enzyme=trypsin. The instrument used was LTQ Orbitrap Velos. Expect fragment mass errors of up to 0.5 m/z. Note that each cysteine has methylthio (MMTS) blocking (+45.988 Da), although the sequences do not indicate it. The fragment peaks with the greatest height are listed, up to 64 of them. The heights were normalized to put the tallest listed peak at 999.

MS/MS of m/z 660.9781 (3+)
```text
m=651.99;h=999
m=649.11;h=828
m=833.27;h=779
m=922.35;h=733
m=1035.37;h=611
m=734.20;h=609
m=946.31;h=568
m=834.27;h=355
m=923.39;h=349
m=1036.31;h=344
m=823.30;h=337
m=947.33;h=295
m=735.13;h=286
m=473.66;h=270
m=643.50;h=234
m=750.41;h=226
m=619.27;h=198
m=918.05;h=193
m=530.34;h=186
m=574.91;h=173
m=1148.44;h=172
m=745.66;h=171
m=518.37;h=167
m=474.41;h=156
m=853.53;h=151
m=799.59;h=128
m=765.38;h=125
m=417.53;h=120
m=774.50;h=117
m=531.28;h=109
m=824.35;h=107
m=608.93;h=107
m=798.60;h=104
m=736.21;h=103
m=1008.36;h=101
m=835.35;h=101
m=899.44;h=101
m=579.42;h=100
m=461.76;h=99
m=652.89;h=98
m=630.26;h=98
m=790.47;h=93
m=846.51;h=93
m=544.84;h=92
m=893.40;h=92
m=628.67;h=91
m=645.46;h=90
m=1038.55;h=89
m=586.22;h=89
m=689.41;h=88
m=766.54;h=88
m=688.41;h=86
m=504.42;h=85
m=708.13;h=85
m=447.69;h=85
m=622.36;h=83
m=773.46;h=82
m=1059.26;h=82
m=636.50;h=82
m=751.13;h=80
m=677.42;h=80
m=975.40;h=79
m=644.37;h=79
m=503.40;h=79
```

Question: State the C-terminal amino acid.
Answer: K, lysine.

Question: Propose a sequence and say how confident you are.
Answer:
1. [-17.0265]-QDRPVEDVIIVDCGHEK (99%)

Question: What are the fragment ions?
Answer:
833.27: y(7)
922.35: b(8)
1035.37: b(9)
734.20: y(6)
946.31: y(8)
834.27: y(7) isotope
923.39: b(8) isotope
1036.31: b(9) isotope
823.30: b(7)
947.33: y(8) isotope
735.13: y(6) isotope
473.66: y(8)^2+
619.27: y(5)
918.05: b(16)^2+
530.34: y(9)^2+
574.91: b(10)^2+
1148.44: b(10)
518.37: b(9)^2+
853.53: b(15)^2+
824.35: b(7) isotope
461.76: b(8)^2+

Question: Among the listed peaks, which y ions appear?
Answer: y5, y6, y7, y8 and y9.

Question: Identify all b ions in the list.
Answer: b7, b8, b9, b10, b15 and b16.